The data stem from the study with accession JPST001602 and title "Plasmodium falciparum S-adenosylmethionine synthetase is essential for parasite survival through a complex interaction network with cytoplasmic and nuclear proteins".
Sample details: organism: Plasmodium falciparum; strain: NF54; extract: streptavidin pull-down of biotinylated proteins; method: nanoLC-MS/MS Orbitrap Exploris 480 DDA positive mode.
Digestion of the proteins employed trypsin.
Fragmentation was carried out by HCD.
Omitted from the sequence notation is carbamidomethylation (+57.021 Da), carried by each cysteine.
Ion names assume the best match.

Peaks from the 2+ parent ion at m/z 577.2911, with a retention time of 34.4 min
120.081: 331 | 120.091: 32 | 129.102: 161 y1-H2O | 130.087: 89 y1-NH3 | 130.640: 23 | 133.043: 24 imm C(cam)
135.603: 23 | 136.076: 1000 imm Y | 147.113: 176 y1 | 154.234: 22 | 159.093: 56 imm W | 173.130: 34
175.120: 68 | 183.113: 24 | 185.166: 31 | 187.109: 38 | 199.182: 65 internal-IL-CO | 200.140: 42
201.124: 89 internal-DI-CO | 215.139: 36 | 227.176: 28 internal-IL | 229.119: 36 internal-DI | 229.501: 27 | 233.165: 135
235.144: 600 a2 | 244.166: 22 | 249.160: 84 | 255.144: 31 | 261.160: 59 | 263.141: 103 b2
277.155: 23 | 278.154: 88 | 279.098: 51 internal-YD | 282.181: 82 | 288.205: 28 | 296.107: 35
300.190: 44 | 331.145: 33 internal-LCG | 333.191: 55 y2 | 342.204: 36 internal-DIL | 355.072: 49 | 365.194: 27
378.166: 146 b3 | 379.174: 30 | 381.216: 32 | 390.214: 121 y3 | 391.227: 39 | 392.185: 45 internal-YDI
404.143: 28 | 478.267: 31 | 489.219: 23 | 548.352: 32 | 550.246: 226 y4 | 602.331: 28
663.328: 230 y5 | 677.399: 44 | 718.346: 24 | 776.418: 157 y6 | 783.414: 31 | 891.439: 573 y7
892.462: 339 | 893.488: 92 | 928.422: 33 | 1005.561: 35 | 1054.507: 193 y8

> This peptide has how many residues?
The peptide has 9 residues.

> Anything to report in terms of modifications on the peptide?
No, none.

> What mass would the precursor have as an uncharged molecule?
1152.568 Da, the result of (m/z minus 1.00728) times 2.

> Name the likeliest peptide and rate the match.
{"VYDILCGWK": 0.99}

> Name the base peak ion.
That's imm Y at m/z 136.076, in other words the immonium ion of tyrosine.

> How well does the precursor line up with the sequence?
Theory gives m/z 577.2892; the error is then +3.4 ppm.